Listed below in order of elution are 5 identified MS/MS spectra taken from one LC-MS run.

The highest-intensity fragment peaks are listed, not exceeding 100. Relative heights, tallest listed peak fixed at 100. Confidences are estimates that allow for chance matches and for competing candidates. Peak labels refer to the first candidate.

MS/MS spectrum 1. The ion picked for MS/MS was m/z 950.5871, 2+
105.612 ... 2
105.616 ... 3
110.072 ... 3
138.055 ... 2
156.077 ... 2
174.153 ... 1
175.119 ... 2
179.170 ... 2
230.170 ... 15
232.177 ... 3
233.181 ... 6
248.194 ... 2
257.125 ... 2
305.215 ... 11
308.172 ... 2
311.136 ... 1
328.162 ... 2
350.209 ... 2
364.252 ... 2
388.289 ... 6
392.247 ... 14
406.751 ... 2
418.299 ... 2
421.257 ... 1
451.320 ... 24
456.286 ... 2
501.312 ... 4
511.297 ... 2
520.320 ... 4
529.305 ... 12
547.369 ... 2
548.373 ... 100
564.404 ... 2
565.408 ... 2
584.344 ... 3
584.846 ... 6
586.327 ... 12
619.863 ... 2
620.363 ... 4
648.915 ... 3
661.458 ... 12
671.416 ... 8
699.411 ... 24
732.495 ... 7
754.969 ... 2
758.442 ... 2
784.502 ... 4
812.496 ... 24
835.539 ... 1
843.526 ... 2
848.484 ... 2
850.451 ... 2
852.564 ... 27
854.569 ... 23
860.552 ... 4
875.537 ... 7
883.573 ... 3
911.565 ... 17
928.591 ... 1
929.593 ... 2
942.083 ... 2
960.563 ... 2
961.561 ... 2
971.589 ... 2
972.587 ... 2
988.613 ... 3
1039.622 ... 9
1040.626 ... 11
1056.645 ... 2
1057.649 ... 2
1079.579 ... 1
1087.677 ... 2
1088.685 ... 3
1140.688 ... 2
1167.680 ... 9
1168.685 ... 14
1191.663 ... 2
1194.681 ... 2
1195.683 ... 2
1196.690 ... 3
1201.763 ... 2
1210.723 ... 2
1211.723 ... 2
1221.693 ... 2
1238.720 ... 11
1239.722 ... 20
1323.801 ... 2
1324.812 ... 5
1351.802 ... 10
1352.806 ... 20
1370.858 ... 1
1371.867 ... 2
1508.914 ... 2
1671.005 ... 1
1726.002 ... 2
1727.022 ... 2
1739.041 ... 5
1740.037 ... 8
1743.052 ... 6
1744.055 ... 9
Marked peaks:
451.320: y1
548.373: y2
661.458: y3
732.495: y4
860.552: y5
988.613: y6
1087.677: y7
1370.858: y10
392.247: b1
529.305: b2
586.327: b3
699.411: b4
812.496: b5
911.565: b6
456.286: b6^2
1039.622: b7
520.320: b7^2
1167.680: b8
584.344: b8^2
1238.720: b9
619.863: b9^2
1351.802: b10
843.526: y5-NH3
971.589: y6-NH3
648.915: y9-NH3^2
511.297: b2-H2O
1221.693: b9-NH3
364.252: a1
501.312: a2
671.416: a4
784.502: a5
883.573: a6
1210.723: a9
1323.801: a10
257.125: internal QQ
308.172: internal HGL
328.162: internal QQA
421.257: internal HGLL
110.072: Imm-H
305.215: cleaved tag
584.846: b8^2 13C
620.363: b9^2 13C
972.587: y6-NH3 13C
1040.626: b7 13C
1088.685: y7 13C
1168.685: b8 13C
1211.723: a9 13C
1239.722: b9 13C
1324.812: a10 13C
1352.806: b10 13C
1371.867: y10 13C
Top candidate: (tmtpro)-SHGLLVQQALPK(tmtpro) isolated at M+1
Reliability: confident, 99%
Calculated mass: 1898.1599 Da
Matched intensity: 71%
Measured neutral mass: 1899.160 Da (M+1 peak)
Order not shown by the fragments: none

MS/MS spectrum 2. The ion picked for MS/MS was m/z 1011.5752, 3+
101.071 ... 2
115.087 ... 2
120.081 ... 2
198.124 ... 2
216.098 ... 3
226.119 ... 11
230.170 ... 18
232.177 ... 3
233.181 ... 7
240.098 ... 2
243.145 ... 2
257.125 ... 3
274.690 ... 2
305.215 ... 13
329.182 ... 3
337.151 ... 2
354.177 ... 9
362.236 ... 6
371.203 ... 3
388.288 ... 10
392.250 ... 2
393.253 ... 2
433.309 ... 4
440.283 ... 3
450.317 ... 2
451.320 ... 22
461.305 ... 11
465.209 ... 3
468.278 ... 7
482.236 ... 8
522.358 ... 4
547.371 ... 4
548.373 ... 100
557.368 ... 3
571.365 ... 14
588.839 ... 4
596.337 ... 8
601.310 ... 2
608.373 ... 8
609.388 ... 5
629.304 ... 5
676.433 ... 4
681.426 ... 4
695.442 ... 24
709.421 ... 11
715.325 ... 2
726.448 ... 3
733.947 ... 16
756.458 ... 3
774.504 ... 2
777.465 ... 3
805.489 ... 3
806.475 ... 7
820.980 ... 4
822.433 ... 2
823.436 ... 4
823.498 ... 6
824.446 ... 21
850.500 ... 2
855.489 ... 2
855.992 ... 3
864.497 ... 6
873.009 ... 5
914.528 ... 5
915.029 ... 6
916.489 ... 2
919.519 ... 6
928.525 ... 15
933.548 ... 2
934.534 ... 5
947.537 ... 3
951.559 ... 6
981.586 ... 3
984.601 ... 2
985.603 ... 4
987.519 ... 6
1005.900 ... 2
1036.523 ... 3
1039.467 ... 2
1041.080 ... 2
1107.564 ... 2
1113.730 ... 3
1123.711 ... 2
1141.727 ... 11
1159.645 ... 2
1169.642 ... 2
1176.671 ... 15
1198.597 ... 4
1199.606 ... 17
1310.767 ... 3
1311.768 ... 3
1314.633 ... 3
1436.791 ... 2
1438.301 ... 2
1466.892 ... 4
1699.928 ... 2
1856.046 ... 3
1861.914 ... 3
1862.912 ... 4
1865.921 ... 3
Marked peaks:
451.320: y1
548.373: y2
274.690: y2^2
695.442: y3
823.498: y4
951.559: y5
1176.671: y7
588.839: y7^2
362.236: b1
461.305: b2
608.373: b3
709.421: b4
1141.727: b5
571.365: b5^2
676.433: b7^2
1466.892: b8
733.947: b8^2
777.465: b9^2
820.980: b10^2
864.497: b11^2
1856.046: b12
928.525: b12^2
1041.080: b14^2
805.489: y4-H2O
806.475: y4-NH3
934.534: y5-NH3
1159.645: y7-NH3
1123.711: b5-H2O
855.489: b11-H2O^2
919.519: b12-H2O^2
433.309: a2
681.426: a4
1113.730: a5
198.124: internal QP-CO
216.098: internal SQ
226.119: internal QP
257.125: internal QQ
354.177: internal QPQ
482.236: internal QPQQ
629.304: internal PQQQF
101.071: Imm-Q
120.081: Imm-F
305.215: cleaved tag
855.992: b11-H2O^2 13C
Top candidate: (tmtpro)-GVFTK(tmtpro)PIDSSSQPQQQFPK(tmtpro) isolated at M+1
Reliability: confident, 99%
Calculated mass: 3030.6960 Da
Matched intensity: 63%
Measured neutral mass: 3031.704 Da (M+1 peak)
Order not shown by the fragments: P6-I7, P13-Q14

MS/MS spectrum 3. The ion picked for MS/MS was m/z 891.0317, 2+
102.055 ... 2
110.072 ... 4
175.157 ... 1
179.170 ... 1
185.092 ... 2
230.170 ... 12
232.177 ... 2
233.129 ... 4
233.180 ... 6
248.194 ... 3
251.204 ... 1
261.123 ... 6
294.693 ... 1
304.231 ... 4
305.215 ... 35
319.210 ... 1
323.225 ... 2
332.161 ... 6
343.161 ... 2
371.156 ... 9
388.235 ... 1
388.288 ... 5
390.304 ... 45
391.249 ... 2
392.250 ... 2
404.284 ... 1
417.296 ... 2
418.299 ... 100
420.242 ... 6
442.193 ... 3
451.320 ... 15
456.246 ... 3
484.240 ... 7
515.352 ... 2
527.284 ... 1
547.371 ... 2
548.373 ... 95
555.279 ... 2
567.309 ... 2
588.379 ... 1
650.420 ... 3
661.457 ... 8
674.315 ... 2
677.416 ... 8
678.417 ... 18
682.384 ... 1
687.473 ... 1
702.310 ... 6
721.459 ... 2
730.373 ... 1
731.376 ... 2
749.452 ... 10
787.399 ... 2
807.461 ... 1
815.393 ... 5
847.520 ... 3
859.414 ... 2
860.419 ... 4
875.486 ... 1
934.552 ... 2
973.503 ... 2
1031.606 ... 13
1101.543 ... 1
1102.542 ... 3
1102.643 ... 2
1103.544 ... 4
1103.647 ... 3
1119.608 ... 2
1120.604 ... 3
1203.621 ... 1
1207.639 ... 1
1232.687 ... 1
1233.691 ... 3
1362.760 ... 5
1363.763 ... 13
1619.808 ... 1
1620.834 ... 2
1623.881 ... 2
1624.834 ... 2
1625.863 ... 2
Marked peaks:
451.320: y1
548.373: y2
661.457: y3
847.520: y5
934.552: y6
1031.606: y7
1102.643: y8
1362.760: y10
418.299: b1
515.352: b2
678.417: b3
749.452: b4
1119.608: b8
1232.687: b9
390.304: a1
650.420: a3
721.459: a4
185.092: internal PS
233.129: internal PY-CO
261.123: internal PY
332.161: internal PYA
371.156: internal PSGE
484.240: internal PSGEI
102.055: Imm-E
305.215: cleaved tag
1103.647: y8 13C
1120.604: b8 13C
1233.691: b9 13C
1363.763: y10 13C
Top candidate: (tmtpro)-IPYAPSGEIPK(tmtpro) isolated at M+1
Reliability: confident, 99%
Calculated mass: 1779.0428 Da
Matched intensity: 76%
Measured neutral mass: 1780.049 Da (M+1 peak)
Order not shown by the fragments: G7-E8

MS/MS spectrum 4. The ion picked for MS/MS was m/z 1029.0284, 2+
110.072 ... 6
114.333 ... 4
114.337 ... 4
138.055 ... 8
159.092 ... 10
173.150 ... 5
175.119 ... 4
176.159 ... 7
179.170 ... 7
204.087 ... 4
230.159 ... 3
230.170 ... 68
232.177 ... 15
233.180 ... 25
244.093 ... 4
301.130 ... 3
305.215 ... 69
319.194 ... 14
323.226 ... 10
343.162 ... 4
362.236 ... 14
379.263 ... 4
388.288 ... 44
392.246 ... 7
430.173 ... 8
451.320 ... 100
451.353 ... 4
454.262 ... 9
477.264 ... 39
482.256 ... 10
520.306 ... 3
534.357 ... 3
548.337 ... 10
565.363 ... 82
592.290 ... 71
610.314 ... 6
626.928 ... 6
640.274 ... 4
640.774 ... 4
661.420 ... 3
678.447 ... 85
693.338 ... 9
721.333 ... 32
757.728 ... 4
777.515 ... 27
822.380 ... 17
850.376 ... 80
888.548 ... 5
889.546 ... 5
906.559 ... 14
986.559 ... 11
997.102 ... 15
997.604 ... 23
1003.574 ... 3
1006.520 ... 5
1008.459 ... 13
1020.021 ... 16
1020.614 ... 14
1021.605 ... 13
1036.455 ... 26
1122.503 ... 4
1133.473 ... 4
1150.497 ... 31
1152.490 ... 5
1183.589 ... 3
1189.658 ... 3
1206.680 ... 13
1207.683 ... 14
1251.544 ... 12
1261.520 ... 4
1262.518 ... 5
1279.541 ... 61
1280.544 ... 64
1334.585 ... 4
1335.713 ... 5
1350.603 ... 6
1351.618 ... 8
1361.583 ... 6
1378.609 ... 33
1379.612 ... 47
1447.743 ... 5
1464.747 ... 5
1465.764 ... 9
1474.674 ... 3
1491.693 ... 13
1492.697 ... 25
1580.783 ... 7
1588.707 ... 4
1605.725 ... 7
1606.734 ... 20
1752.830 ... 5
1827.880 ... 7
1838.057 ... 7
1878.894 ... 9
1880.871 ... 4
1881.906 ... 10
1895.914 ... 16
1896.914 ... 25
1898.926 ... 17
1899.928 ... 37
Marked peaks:
451.320: y1
565.363: y2
678.447: y3
777.515: y4
906.559: y5
1206.680: y7
1335.713: y8
362.236: b1
477.264: b2
592.290: b3
721.333: b4
850.376: b5
1036.455: b6
1150.497: b7
1279.541: b8
1378.609: b9
1491.693: b10
1605.725: b11
548.337: y2-NH3
661.420: y3-NH3
888.548: y5-H2O
1003.574: y6-NH3
1189.658: y7-NH3
1447.743: y9-NH3
1133.473: b7-NH3
1261.520: b8-H2O
1262.518: b8-NH3
1361.583: b9-NH3
1474.674: b10-NH3
1588.707: b11-NH3
693.338: a4
822.380: a5
1008.459: a6
1122.503: a7
1251.544: a8
1020.021: p-NH3^2
244.093: internal NE
301.130: internal WN
343.162: internal NEV
430.173: internal EWN
159.092: Imm-W
305.215: cleaved tag
889.546: y5-H2O 13C
1207.683: y7 13C
1280.544: b8 13C
1379.612: b9 13C
1492.697: b10 13C
1606.734: b11 13C
Top candidate: (tmtpro)-GDDEEWNEVLNK(tmtpro) isolated at M+1
Reliability: confident, 99%
Calculated mass: 2055.0406 Da
Matched intensity: 67%
Measured neutral mass: 2056.042 Da (M+1 peak)
Order not shown by the fragments: none

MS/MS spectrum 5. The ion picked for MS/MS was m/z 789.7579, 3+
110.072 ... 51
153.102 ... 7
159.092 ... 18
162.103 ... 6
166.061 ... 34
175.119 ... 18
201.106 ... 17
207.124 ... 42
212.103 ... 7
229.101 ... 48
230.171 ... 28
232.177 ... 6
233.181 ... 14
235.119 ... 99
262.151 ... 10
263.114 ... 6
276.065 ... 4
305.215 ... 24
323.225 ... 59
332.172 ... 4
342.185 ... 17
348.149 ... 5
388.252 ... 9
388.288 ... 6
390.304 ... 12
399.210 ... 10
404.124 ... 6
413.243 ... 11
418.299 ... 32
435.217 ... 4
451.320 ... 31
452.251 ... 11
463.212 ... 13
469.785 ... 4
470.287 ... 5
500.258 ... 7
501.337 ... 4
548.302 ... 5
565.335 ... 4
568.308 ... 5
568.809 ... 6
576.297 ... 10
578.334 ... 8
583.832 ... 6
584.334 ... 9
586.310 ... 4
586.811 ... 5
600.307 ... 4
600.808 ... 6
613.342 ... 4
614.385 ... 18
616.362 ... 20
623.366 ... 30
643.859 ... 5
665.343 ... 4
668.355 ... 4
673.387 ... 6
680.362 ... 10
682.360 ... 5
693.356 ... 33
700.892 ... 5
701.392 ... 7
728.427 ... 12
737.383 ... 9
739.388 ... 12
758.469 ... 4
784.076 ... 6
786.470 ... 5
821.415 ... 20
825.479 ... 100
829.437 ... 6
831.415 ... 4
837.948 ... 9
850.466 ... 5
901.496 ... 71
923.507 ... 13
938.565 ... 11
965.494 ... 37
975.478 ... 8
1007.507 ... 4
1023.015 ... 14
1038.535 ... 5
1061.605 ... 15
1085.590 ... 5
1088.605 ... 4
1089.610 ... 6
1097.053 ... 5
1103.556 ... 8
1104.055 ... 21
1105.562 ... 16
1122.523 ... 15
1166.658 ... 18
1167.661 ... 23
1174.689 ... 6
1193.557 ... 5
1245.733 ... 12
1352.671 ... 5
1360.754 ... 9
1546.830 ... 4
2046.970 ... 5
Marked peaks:
451.320: y1
614.385: y2
728.427: y3
825.479: y4
413.243: y4^2
938.565: y5
469.785: y5^2
1166.658: y7
583.832: y7^2
700.892: y9^2
452.251: b1
565.335: b2
680.362: b3
737.383: b4
850.466: b5
965.494: b6
600.307: b8^2
501.337: b2-CH4SO
616.362: b3-CH4SO
673.387: b4-CH4SO
786.470: b5-CH4SO
901.496: b6-CH4SO
332.172: internal PHP
342.185: internal PML
463.212: internal PHPM
576.297: internal PHPML
110.072: Imm-H
305.215: cleaved tag
470.287: y5^2 13C
584.334: y7^2 13C
600.808: b8^2 13C
701.392: y9^2 13C
1167.661: y7 13C
Top candidate: (tmtpro)-M(ox)LDGLDPHPMLPNYK(tmtpro) isolated at M+2
Reliability: confident, 99%
Calculated mass: 2364.2467 Da
Matched intensity: 39%
Measured neutral mass: 2366.252 Da (M+2 peak)
Order not shown by the fragments: P7-H8, P9-M10

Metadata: Conditions of this sample: organism: Homo sapiens; influenza A virus; strain: A549; material: cells; fraction: F14. The proteins were cleaved with trypsin. Fragmentation: HCD.